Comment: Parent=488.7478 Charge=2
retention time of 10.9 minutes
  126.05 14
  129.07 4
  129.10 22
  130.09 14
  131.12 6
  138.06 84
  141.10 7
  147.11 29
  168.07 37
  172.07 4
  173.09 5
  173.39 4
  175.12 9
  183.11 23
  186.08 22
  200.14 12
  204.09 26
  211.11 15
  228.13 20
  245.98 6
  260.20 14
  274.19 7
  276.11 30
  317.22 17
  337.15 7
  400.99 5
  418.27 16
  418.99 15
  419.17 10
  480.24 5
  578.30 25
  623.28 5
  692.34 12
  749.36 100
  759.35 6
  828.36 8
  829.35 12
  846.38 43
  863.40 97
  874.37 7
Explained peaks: y1-H2O (129.10), y1-NH3 (130.09), y1 (147.11), int(NG) (172.07), a2 (200.14), b2-NH3 (211.11), b2 (228.13), y2 (260.20), y3 (317.22), y4 (418.27), parent-NH3²⁺ (480.24), y5 (578.30), y6 (692.34), y7 (749.36), y8-NH3 (846.38), y8 (863.40)
Shortlist:
1) INGNC[Carbamidomethyl]TGIK - very strong, 99%
Formula: C39H69N13O14S | Mass error: +0.3 ppm | Bonds covered: 8 of 8 | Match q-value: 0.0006 | Measured neutral mass: 975.481 Da | Stretches of unproven order: none

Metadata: Recorded for this sample: organism: human gut microbiota; material: fecal microbes (stool). Digestion was done with trypsin. Peptides were fragmented with HCD and the spectra were recorded on Orbitrap Fusion.